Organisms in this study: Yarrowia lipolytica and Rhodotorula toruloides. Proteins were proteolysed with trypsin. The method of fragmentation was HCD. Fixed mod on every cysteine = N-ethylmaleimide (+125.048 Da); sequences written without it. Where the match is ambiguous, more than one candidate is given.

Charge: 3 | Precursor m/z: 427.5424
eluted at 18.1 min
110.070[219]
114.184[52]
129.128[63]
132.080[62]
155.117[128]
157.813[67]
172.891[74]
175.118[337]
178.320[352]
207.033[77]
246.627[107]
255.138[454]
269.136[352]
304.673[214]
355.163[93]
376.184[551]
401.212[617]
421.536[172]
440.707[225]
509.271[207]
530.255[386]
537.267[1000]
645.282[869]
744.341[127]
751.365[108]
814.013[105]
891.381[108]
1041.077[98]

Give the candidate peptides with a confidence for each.
WRGHVDEPER
Match confidence: confident, 99%
Other contenders: none close

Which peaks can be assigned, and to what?
175.118: y1 +R | 401.212: y3 +PE | 530.255: y4 +E | 645.282: y5 +D | 537.267: b4 | 269.136: b4++ | 751.365: b6 +VD | 376.184: b6++ | 440.707: b7++ +E | 509.271: a4 | 421.536: prec-H2O+++ | 110.070: imm H

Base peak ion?
m/z: 537.267 | Ion: b4 | Description: the first 4 residues (WRGH), charge 1+

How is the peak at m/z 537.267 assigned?
m/z 537.267 is assigned as b4, that is, the first 4 residues (WRGH), charge 1+.